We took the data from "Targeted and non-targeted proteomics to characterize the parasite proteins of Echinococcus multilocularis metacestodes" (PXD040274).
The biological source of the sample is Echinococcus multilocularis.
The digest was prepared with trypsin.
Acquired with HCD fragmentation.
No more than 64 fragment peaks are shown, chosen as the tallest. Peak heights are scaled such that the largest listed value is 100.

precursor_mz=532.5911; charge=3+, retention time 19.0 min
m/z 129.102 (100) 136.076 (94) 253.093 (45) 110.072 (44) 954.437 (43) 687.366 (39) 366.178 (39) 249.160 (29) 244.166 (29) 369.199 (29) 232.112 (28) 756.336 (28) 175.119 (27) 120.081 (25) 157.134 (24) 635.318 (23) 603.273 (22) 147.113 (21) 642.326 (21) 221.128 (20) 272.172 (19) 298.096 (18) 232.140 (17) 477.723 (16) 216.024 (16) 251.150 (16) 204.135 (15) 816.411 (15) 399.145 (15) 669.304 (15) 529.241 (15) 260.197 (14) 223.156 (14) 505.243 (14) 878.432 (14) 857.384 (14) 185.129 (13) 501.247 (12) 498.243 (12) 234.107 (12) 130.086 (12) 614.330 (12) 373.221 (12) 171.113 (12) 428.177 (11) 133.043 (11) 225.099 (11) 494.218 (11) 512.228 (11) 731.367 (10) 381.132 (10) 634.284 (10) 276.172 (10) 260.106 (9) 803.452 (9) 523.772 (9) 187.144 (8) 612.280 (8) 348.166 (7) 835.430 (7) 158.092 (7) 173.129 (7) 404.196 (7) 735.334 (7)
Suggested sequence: YLDHLPTSGNEHGR
Match probability: 99%
Modified residues: none
Mass error: +1.7 ppm
Cleavages seen: 10 of 13
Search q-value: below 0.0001
From protein: fumarate hydratase (EmuJ_000256500, A0A087W2H9)
Protein positions: 275-288
Stretches of unproven order: Y1-H4
Assignments: {"110.072": "Imm-H", "136.076": "Imm-Y", "158.092": "y1-NH3", "175.119": "y1", "232.140": "y2", "249.160": "a2", "366.178": "internal LDH", "369.199": "y3", "477.723": "y9++", "498.243": "y4", "501.247": "a4", "529.241": "b4", "612.280": "y5", "614.330": "a5", "642.326": "b5", "669.304": "y6", "756.336": "y7", "857.384": "y8", "954.437": "y9"}